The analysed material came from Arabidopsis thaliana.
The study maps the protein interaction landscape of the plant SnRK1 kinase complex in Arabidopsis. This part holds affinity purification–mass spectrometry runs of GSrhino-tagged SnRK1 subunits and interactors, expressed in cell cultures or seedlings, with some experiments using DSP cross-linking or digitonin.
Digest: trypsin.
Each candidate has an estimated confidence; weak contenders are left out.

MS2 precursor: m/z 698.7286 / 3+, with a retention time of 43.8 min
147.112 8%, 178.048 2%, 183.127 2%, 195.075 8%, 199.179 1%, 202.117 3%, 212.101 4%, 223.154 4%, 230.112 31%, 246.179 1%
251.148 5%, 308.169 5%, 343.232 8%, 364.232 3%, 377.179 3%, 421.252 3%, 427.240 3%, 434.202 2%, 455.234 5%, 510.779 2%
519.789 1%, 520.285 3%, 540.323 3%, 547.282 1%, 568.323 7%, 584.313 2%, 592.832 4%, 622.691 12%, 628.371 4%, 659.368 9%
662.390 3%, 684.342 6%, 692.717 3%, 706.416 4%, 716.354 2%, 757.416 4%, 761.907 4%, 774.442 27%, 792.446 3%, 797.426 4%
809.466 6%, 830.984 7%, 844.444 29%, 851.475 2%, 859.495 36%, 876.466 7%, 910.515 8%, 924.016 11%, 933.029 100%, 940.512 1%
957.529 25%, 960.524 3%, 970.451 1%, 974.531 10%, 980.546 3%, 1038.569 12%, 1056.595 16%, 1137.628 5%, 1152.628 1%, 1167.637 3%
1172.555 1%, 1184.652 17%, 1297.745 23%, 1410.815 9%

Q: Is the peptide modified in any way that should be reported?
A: No, there is none to report.

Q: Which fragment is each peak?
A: 147.112 (y_1 +K) | 246.179 (y_2 +V) | 343.232 (y_3 +P) | 628.371 (y_5 +RE) | 757.416 (y_6 +E) | 844.444 (y_7 +S) | 957.529 (y_8 +L) | 1056.595 (y_9 +V) | 1184.652 (y_10 +Q) | 592.832 (y_10²⁺) | 1297.745 (y_11 +L) | 1410.815 (y_12 +L) | 774.442 (y_13²⁺ +H) | 830.984 (y_14²⁺ +L) | 859.495 (y_15²⁺ +G) | 933.029 (y_16²⁺ +F) | 230.112 (b_2 +TQ) | 377.179 (b_3 +F) | 434.202 (b_4 +G) | 547.282 (b_5 +L) | 684.342 (b_6 +H) | 797.426 (b_7 +L) | 910.515 (b_8 +L) | 1038.569 (b_9 +Q) | 519.789 (b_9²⁺) | 1137.628 (b_10 +V) | 876.466 (b_15²⁺) | 974.531 (b_17²⁺ +PV) | 940.512 (y_8-NH3) | 520.285 (y_9-NH3²⁺) | 1167.637 (y_10-NH3) | 584.313 (y_10-NH3²⁺) | 924.016 (y_16-H2O²⁺) | 212.101 (b_2-H2O) | 510.779 (b_9-H2O²⁺) | 202.117 (a_2) | 692.717 (parent-H2O³⁺) | 223.154 (internal LH-CO) | 251.148 (internal LH) | 308.169 (internal GLH) | 364.232 (internal LHL) | 421.252 (internal GLHL) | 455.234 (internal FGLH)

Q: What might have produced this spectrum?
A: TQFGLHLLQVLSEREPVK (prob. 0.99)

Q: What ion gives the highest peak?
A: What appears at m/z 933.029 is y_16²⁺, namely the last 16 residues (FGLHLLQVLSEREPVK), charge 2+.

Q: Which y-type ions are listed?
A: y1, y2, y3, y5, y6, y7, y8, y9, y10, y11, y12, y13, y14, y15 and y16.